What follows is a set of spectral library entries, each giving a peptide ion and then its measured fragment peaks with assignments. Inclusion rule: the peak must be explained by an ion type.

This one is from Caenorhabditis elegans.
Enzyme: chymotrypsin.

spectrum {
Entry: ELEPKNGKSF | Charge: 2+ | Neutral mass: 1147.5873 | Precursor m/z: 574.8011
peak_mz | relative abundance % | Ion
----- | ----- | -----
120.081 | 10 | imm(F)
166.086 | 25 | y1
186.124 | 6 | internal-GK
215.139 | 95 | a2
225.123 | 26 | b2-H2O
226.155 | 24 | internal-PK
235.108 | 6 | y2-H2O
243.134 | 39 | b2
253.118 | 28 | y2
300.167 | 9 | internal-KNG
344.183 | 3 | a3
354.167 | 5 | b3-H2O
372.177 | 4 | b3
387.199 | 3 | internal-NGKS
397.220 | 8 | internal-PKNG
428.262 | 8 | internal-KNGK
438.235 | 5 | y4
525.315 | 45 | internal-PKNGK
552.278 | 14 | y5
612.347 | 18 | internal-PKNGKS
680.372 | 13 | y6
693.356 | 3 | b6-H2O
711.372 | 2 | b6
759.414 | 7 | y7-H2O
777.426 | 100 | y7
878.474 | 4 | b8-H2O
888.458 | 22 | y8-H2O
896.483 | 3 | b8
906.468 | 8 | y8
965.507 | 6 | b9-H2O
983.517 | 6 | b9
}
Confidence: 0.99

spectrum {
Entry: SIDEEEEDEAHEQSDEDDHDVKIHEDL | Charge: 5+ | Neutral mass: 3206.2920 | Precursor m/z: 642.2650
peak_mz | relative abundance % | Ion
----- | ----- | -----
173.129 | 100 | a2
201.123 | 21 | b2
229.118 | 6 | y2-H2O
316.151 | 13 | b3
356.110 | 12 | internal-DEE-H2O
358.162 | 6 | y3-H2O
368.121 | 5 | internal-DDH
374.120 | 11 | internal-DEE
445.193 | 8 | b4
513.232 | 21 | y4
626.314 | 7 | y5
732.835 | 8 | y12^2
754.408 | 9 | y6
853.481 | 13 | y7
897.897 | 7 | y15^2
968.508 | 10 | y8
1105.567 | 22 | y9
1666.732 | 9 | y14
1905.817 | 10 | y16-H2O
1923.820 | 17 | y16
2131.911 | 5 | y18
2375.994 | 16 | y20
2505.033 | 11 | y21
2617.055 | 7 | y22-NH3
}
Confidence: 0.99

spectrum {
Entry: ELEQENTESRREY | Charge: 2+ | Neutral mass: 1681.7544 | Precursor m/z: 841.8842
peak_mz | relative abundance % | Ion
----- | ----- | -----
215.139 | 100 | a2
225.124 | 29 | b2-H2O
240.098 | 19 | internal-EQ-H2O
243.134 | 40 | b2
258.109 | 27 | internal-EQ
354.166 | 21 | b3-H2O
371.193 | 13 | internal-LEQ
400.240 | 10 | internal-SRR
467.226 | 17 | y3
647.788 | 31 | y10-NH3^2
686.831 | 32 | b11^2
693.333 | 51 | y5-NH3
710.360 | 22 | y5
720.826 | 17 | y11^2
822.376 | 23 | y6-NH3
923.425 | 31 | y7-NH3
1037.468 | 62 | y8-NH3
1054.495 | 46 | y8
1166.511 | 57 | y9-NH3
1294.568 | 48 | y10-NH3
1311.599 | 65 | y10
1423.621 | 30 | y11-NH3
1473.693 | 34 | a12
1483.690 | 12 | b12-H2O
1501.692 | 67 | b12
1553.727 | 67 | y12
}
Confidence: 0.99

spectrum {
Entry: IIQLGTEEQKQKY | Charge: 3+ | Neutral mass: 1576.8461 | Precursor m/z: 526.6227
peak_mz | relative abundance % | Ion
----- | ----- | -----
136.076 | 25 | imm(Y)
182.081 | 24 | y1
199.180 | 100 | a2
227.175 | 23 | b2
270.108 | 7 | internal-GTE-H2O
288.119 | 5 | internal-GTE
310.176 | 26 | y2
355.235 | 10 | b3
385.256 | 8 | internal-KQK
420.224 | 7 | y3-H2O
421.207 | 8 | y3-NH3
438.235 | 6 | y3
476.739 | 8 | y7^2
513.316 | 6 | internal-QKQK
566.331 | 15 | y4
603.313 | 5 | y10-H2O^2
612.317 | 10 | y10^2
694.388 | 10 | y5
732.891 | 5 | y12^2
805.419 | 5 | y6-H2O
823.434 | 13 | y6
952.482 | 10 | y7
1053.522 | 6 | y8
1110.543 | 51 | y9
1223.625 | 14 | y10
1333.676 | 31 | y11-H2O
}
Confidence: 0.99

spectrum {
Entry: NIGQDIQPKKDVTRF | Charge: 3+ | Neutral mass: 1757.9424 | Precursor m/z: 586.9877
peak_mz | relative abundance % | Ion
----- | ----- | -----
171.113 | 1 | internal-IG
186.088 | 8 | internal-GQ
200.140 | 73 | a2
211.108 | 3 | b2-NH3
226.155 | 6 | internal-PK
228.135 | 13 | b2
242.150 | 3 | internal-IQ
244.093 | 2 | internal-QD
268.130 | 2 | b3-NH3
285.157 | 2 | b3
301.115 | 27 | internal-GQD
354.250 | 2 | internal-PKK
357.178 | 5 | internal-QDI
383.217 | 1 | y6^2
396.189 | 1 | b4-NH3
414.199 | 9 | internal-IGQD
423.236 | 3 | y3
469.278 | 1 | internal-PKKD
522.305 | 14 | y4
637.332 | 13 | y5
728.900 | 2 | y12-H2O^2
757.412 | 3 | y13-H2O^2
765.426 | 17 | y6
893.522 | 9 | y7
973.550 | 5 | y8-NH3
990.574 | 100 | y8
1100.624 | 12 | y9-H2O
1101.608 | 9 | y9-NH3
1118.632 | 15 | y9
1231.718 | 12 | y10
1328.738 | 1 | y11-H2O
1346.745 | 15 | y11
1457.783 | 6 | y12-NH3
1474.805 | 5 | y12
1514.805 | 8 | y13-NH3
1531.826 | 67 | y13
}
Confidence: 0.99